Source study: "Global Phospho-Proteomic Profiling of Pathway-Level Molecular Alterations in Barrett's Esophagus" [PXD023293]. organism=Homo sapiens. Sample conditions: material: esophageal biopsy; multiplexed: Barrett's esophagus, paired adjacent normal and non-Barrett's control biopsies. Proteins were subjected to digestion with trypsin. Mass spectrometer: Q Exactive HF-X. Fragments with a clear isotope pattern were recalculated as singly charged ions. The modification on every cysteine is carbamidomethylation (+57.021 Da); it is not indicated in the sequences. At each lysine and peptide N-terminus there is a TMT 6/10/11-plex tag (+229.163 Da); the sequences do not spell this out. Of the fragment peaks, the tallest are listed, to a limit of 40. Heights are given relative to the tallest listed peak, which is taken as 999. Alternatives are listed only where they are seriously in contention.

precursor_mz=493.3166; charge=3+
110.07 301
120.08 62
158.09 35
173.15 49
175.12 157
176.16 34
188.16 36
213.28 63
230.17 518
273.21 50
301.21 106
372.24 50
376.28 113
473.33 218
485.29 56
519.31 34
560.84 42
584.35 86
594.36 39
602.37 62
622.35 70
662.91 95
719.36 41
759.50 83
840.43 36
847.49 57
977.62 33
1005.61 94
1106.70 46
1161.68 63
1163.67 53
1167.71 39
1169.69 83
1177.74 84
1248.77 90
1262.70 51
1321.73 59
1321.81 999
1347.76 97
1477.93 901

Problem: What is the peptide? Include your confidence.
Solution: AAFKEPK (confidence 99%)

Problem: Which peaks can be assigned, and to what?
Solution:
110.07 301 unassigned
120.08 62 imm(F)
158.09 35 unassigned
173.15 49 unassigned
175.12 157 unassigned
176.16 34 unassigned
188.16 36 unassigned
213.28 63 unassigned
230.17 518 intact tag
273.21 50 a1
301.21 106 b1
372.24 50 b2
376.28 113 y1
473.33 218 y2
485.29 56 unassigned
519.31 34 b3
560.84 42 unassigned
584.35 86 unassigned
594.36 39 unassigned
602.37 62 y3
622.35 70 unassigned
662.91 95 unassigned
719.36 41 unassigned
759.50 83 unassigned
840.43 36 unassigned
847.49 57 unassigned
977.62 33 a5
1005.61 94 b5
1106.70 46 y5
1161.68 63 unassigned
1163.67 53 unassigned
1167.71 39 unassigned
1169.69 83 unassigned
1177.74 84 y6
1248.77 90 unassigned
1262.70 51 unassigned
1321.73 59 unassigned
1321.81 999 unassigned
1347.76 97 unassigned
1477.93 901 precursor

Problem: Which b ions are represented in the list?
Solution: b1, b2, b3 and b5.

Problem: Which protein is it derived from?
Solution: Protein ENL (MLLT1, Q03111), residues 249 to 255.

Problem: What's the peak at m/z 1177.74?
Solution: The peak at m/z 1177.74 is the ion y6, which here means the last 6 residues (AFKEPK), charge 1+.